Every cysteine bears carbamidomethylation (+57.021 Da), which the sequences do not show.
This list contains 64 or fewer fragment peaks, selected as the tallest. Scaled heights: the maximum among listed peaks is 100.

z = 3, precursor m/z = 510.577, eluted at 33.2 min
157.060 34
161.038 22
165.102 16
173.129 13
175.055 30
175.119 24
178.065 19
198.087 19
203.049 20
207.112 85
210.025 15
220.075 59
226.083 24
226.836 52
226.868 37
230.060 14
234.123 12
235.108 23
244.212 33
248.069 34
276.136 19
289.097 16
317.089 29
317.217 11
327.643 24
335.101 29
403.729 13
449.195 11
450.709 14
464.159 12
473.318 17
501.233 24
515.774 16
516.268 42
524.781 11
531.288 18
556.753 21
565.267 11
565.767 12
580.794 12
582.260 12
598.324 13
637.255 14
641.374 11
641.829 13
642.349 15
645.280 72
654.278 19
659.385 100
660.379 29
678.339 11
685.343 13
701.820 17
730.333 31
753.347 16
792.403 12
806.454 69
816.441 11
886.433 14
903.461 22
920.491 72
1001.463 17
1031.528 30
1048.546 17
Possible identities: {"CSSFQNFGERAVK": "almost certain"}
Matched intensity: 49%
Cleavages seen: 9 of 12
Fragment annotation:
659.39: y6
207.11: internal SF-CO
920.49: y8
806.45: y7
220.08: a2
516.27: y9-NH3++
248.07: b2
1031.53: y9-NH3
317.09: b3-H2O
335.10: b3
235.11: internal SF
903.46: y8-NH3
276.14: internal FQ
1048.55: y9
473.32: y4
515.77: y9-H2O++
642.35: y6-NH3
230.06: b2-H2O
403.73: y7++
685.34: y12++
641.83: y11++
464.16: b4-H2O
524.78: y9++
317.22: y3
641.37: y6-H2O

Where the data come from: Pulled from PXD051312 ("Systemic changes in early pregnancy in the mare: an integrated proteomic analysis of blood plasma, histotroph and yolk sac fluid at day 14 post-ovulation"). In terms of species, the sample is from Equus caballus. Plasma lysed in Na2CO3 with inhibitors, sonicated, urea/thiourea denatured, reduced (DTT), alkylated (iodoacetamide), Lys-C/trypsin digested, lipids precipitated with formic acid, desalted; processed in batches of 12; LC-MS/MS on Orbitrap (Exactive Plus / Exploris 480). Sample details: health: non-pregnant; time: day 14 post-ovulation. Digestion protease: trypsin. Ions fragmented via HCD.